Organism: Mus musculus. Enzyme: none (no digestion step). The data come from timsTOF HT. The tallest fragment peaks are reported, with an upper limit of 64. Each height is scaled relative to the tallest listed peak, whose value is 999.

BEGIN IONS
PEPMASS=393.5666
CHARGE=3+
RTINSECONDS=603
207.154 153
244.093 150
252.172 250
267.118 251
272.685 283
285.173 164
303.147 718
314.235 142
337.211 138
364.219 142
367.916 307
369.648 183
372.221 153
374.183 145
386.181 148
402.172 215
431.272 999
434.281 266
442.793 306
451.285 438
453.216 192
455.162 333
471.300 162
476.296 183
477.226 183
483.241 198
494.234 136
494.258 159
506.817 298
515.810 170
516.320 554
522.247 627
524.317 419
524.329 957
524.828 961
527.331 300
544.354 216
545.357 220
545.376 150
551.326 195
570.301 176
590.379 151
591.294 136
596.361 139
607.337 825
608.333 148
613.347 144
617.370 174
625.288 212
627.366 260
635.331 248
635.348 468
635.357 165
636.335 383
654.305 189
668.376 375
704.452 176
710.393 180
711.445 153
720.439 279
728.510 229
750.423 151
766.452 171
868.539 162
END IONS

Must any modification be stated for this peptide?
No.

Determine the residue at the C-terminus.
Arginine, i.e. R.

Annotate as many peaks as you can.
431.272 y3, 544.354 y4, 272.685 y4(2+), 442.793 y7(2+), 524.329 y8(2+), 522.247 b4, 635.331 b5, 527.331 y4-NH3, 711.445 y6-NH3, 434.281 y7-NH3(2+), 515.810 y8-NH3(2+), 267.118 a2, 607.337 a5, 524.828 y8(2+) 13C

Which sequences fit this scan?
MYRALLKQR
Confidence in the match: 99%

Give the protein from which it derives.
Mitochondrial Rho GTPase 1 (Rhot1, Q8BG51), residues 623 to 631.

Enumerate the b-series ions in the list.
b4 and b5.

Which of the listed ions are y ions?
y3, y4, y7 and y8.

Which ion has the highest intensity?
That peak, m/z 431.272, is y3: the last 3 residues (KQR), charge 1+.